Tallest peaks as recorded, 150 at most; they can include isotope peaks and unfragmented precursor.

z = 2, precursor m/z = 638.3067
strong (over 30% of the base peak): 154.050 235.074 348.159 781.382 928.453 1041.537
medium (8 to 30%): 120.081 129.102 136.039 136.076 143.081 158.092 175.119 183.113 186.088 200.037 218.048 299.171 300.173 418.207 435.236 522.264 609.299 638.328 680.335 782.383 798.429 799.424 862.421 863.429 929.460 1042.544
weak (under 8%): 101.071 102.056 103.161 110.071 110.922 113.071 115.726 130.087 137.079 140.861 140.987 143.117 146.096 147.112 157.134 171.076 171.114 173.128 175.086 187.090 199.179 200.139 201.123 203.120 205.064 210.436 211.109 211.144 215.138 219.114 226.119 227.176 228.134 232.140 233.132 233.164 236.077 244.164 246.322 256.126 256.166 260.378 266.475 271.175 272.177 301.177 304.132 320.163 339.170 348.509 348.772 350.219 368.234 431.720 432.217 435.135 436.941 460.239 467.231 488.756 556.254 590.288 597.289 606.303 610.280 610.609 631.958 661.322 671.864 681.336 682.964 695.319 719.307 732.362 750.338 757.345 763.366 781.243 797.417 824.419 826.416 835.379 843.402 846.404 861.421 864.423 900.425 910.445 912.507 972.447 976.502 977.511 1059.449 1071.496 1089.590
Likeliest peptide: SM[Oxidation]IFTASSPYR
How sure: high
Elemental formula: C56H86N14O18S | Theoretical neutral mass: 1274.5965 Da | Share of listed intensity explained: 50% | Backbone bonds with an ion: 8 of 10 | Stretches of unproven order: S1-M2, P9-Y10
Ions assigned: 120.08 is imm F, 136.08 is imm Y, 137.08 is imm Y iso1, 158.09 is y1-NH3, 171.08 is b2-CH4SO, 175.12 is y1, 235.07 is b2, 236.08 is b2 iso1, 320.16 is a3, 348.16 is b3, 418.21 is y3-NH3, 435.24 is y3, 522.26 is y4, 606.30 is parent-CH4SO++, 609.30 is y5, 680.34 is y6, 681.34 is y6 iso1, 763.37 is y7-H2O, 781.38 is y7, 782.38 is y7 iso1, 910.45 is y8-H2O, 928.45 is y8, 929.46 is y8 iso1, 1041.54 is y9, 1042.54 is y9 iso1

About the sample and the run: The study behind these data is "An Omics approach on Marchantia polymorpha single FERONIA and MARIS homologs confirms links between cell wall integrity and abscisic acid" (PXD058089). Sample species: Marchantia polymorpha. Experimental condition: run type: fraction series; material: thallus with rhizoids; pooled conditions: Tak-1, Tak-2, Mpfer-1, Mpmri-1; extract: strong cation exchange fractionation; fraction: SCX fraction 7. Protein cleavage by trypsin. Acquisition details: instrument Q Exactive Plus, fragmentation HCD.